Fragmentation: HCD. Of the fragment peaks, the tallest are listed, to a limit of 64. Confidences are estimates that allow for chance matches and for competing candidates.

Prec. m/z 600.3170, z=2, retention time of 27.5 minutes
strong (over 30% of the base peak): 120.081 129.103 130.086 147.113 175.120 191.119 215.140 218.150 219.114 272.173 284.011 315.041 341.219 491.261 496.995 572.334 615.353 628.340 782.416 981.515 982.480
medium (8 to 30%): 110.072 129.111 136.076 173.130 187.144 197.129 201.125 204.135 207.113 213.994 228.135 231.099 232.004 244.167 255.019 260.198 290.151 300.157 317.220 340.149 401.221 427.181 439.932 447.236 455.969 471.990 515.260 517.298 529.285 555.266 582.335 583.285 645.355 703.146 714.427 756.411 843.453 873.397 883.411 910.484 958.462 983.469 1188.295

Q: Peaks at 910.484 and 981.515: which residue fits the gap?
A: The residue mass of alanine (A) is 71.037, which matches the gap of 71.031.

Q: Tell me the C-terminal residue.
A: Lysine, symbol K.

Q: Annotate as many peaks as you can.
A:
mz,ion
147.113,y1
218.150,y2
317.220,y3
517.298,y5
645.355,y6
782.416,y7
910.484,y8
981.515,y9
491.261,y9++
219.114,b2
290.151,b3
555.266,b5
883.411,b8
982.480,b9
129.103,y1-H2O
130.086,y1-NH3
201.125,y2-NH3
628.340,y6-NH3
447.236,y8-NH3++
191.119,a2
300.157,internal AEV
110.072,Imm-H
120.081,Imm-F

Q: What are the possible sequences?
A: AFAQHQAEVAK, probability 0.99